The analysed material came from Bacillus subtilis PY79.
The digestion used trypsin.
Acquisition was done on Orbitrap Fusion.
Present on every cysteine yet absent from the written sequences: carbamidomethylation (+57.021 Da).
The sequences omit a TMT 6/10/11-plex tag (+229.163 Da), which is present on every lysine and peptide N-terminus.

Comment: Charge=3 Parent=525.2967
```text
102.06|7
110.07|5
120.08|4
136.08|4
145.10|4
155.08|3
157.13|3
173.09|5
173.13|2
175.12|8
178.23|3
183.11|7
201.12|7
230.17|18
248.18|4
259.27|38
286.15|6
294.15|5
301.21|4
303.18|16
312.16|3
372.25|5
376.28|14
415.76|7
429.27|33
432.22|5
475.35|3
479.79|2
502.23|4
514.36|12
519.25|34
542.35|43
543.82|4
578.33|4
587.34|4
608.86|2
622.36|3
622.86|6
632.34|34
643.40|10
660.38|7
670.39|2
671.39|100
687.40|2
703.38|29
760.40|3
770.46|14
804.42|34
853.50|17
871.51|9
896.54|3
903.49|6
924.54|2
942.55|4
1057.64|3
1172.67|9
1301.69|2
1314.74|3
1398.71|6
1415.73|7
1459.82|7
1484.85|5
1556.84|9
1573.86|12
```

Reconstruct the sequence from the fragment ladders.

Precursor: m/z 525.2967; charge: 3+; neutral mass: 1572.868 Da.

Start at 19.018 (water plus a proton) and follow the y series from the C-terminus:
y1 175.12: +156.10 = R
y2 303.18: +128.06 = Q
y3 432.22: +129.04 = E
y4 519.25: +87.03 = S
y5 632.34: +113.09 = L/I
y6 703.38: +71.04 = A
y7 804.42: +101.04 = T
y8 903.49: +99.07 = V
Subtract the last y ion from the whole peptide (MH+): 670.39 = unidentified residues

Take a proton (1.007) as the start and read the b series from the N-terminus:
b1 301.21: +300.20 = A with the terminal +229.16
b2 372.25: +71.04 = A
b3 429.27: +57.02 = G
b4 542.35: +113.08 = L/I
b5 671.39: +129.04 = E
b6 770.46: +99.07 = V
b7 871.51: +101.05 = T
b8 942.55: +71.04 = A

Record: peptide AAGIEVTAISEQR, matched; mass 1572.867 Da, calculated. Note that the steps do not separate L from I.

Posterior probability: 0.99
Peak assignments: E immonium = 102.06, internal TA-CO = 145.10, internal TA-H2O = 155.08, internal TA = 173.09, internal VT-CO = 173.13, y1+ = 175.12, internal VT-H2O = 183.11, internal VT = 201.12, tag ion = 230.17, y2-NH3+ = 286.15, b1+ = 301.21, y2+ = 303.18, b2+ = 372.25, b3+ = 429.27, y3+ = 432.22, y4-NH3+ = 502.23, a4+ = 514.36, y4+ = 519.25, b4+ = 542.35, y5+ = 632.34, a5+ = 643.40, b5+ = 671.39, y6+ = 703.38, b6+ = 770.46, y7+ = 804.42, b7-H2O+ = 853.50, b7+ = 871.51, y8+ = 903.49, b8-H2O+ = 924.54, b8+ = 942.55